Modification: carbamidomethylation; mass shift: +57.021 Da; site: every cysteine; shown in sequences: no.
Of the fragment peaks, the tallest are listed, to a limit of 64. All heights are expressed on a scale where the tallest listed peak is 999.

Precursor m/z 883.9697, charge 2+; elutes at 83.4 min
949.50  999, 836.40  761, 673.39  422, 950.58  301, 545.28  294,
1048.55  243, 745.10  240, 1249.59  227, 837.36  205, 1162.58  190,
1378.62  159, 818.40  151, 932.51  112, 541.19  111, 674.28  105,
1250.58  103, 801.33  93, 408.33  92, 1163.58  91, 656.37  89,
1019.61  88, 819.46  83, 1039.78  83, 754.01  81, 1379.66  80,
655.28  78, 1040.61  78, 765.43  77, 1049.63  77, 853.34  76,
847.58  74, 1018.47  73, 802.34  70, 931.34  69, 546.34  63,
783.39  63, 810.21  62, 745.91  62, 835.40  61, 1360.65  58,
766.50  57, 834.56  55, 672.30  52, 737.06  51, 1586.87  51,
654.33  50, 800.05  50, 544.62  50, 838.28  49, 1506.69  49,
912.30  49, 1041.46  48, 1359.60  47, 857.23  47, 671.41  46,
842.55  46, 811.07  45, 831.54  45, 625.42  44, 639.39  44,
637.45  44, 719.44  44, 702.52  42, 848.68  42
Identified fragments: 408.33: y3; 545.28: y4; 673.39: y5; 836.40: y6; 949.50: y7; 1048.55: y8; 1162.58: y9; 1249.59: y10; 625.42: y10^2; 1378.62: y11; 1506.69: y12; 754.01: y12^2; 719.44: b6; 818.40: b7; 1359.60: b11; 1586.87: b13; 655.28: y5-18; 656.37: y5-17; 932.51: y7-17; 1360.65: y11-18; 801.33: b7-17; 546.34: y4 M+1; 674.28: y5 M+1; 819.46: b7 M+1; 837.36: y6 M+1; 950.58: y7 M+1; 1049.63: y8 M+1; 1163.58: y9 M+1; 1250.58: y10 M+1; 1379.66: y11 M+1
Possible identities:
  FLQESNVLYQHNLR(+6) [99%]
Bond coverage: 11 of 13 | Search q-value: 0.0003 | Source protein: Signal transducer and activator of transcription 3 (STAT3, P40763) | Taxon: Homo sapiens | Precursor neutral mass: 1765.925 Da | Residues whose order the peaks leave open: F1-L2, N12-L13

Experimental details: Sample from Homo sapiens. Conditions of this sample: strain: RPE-1; material: cell lysate; extract: GFP nanotrap immunoprecipitation; silac channels: GFP (light), GFP-SNX3 (medium), GFP-SNX12 (heavy). Protease: trypsin. Instrument: LTQ Orbitrap Velos (fragmentation by CID). Expect fragment mass errors of up to 0.5 m/z.